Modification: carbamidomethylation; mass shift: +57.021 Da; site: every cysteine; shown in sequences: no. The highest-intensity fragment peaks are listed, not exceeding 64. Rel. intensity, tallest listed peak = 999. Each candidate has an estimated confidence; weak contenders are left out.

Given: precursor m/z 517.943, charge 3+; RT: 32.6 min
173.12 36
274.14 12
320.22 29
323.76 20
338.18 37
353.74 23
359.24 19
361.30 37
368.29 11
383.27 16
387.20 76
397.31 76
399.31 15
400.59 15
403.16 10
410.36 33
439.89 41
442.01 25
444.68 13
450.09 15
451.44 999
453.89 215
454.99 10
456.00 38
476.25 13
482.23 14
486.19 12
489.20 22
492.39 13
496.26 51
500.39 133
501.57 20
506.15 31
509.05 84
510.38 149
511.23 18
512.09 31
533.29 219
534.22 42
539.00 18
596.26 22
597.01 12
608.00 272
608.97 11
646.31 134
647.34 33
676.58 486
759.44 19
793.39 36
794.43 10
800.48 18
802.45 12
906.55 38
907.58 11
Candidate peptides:
#1 SIHGRGGGALLGDRW | 99%
Chemical formula: C67H106N24O19
Share of listed intensity explained: 74%
Bond coverage: 6 of 14
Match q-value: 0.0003
Source protein: Complement C1r subcomponent-like protein (C1RL, Q9NZP8)
Position in protein: 263-277
Precursor neutral mass: 1550.807 Da
Cleavage: one end was not made by the enzyme
Order not shown by the fragments: S1-I2, G4-A9, G12-D13, R14-W15
Ions assigned:
| m/z | ion |
|---|---|
| 173.12 | a2 |
| 320.22 | b3-18 |
| 323.76 | y5^2 |
| 338.18 | b3 |
| 361.30 | y2 |
| 397.31 | b9^2 |
| 451.44 | y13^3 |
| 453.89 | b10^2 |
| 510.38 | b11^2 |
| 533.29 | y4 |
| 596.26 | b13^2 |
| 608.00 | y12^2 |
| 646.31 | y5 |
| 676.58 | y13^2 |
| 793.39 | b9 |
| 794.43 | b9 iso1 |
| 906.55 | b10 |
| 907.58 | b10 iso1 |

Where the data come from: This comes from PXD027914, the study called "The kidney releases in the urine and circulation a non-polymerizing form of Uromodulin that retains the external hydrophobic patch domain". Source species: Homo sapiens. The proteins had been digested by chymotrypsin. MS/MS fragmentation: CID. Fragments were measured at unit resolution, so match them within 0.5 m/z.